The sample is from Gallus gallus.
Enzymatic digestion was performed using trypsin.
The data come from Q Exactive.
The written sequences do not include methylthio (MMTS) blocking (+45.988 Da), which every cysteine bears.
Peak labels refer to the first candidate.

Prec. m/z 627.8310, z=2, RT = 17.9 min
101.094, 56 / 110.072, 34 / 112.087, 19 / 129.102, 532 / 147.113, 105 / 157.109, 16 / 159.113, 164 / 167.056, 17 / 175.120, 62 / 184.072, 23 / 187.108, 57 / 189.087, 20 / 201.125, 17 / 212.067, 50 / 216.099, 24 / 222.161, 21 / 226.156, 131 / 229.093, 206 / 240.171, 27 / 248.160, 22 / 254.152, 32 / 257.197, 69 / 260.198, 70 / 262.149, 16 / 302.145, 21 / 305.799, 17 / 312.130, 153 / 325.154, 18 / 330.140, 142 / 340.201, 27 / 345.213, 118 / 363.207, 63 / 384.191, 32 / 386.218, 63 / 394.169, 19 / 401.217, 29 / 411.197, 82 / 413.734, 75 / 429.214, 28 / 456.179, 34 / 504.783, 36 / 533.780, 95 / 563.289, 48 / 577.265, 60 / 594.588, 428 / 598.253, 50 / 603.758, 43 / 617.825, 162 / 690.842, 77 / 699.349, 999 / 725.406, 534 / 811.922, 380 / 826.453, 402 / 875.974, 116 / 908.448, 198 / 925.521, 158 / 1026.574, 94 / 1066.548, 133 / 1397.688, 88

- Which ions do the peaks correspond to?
  y1	175.12
y3	386.22
y7	725.41
y7++	363.21
y8	826.45
y8++	413.73
y9	925.52
y10	1026.57
b2	229.09
b3	330.14
b4	429.21
y1-H2O	157.11
y10-H2O++	504.78
b2-NH3	212.07
b3-H2O	312.13
b4-H2O	411.20
a3	302.15
a4	401.22
int(KPN)	340.20
imm. R-NH3	112.09

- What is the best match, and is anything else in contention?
  NNTVTPGGKPNR (99%)

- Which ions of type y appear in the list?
  y1, y3, y7, y8, y9 and y10.

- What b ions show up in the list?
  b2, b3 and b4.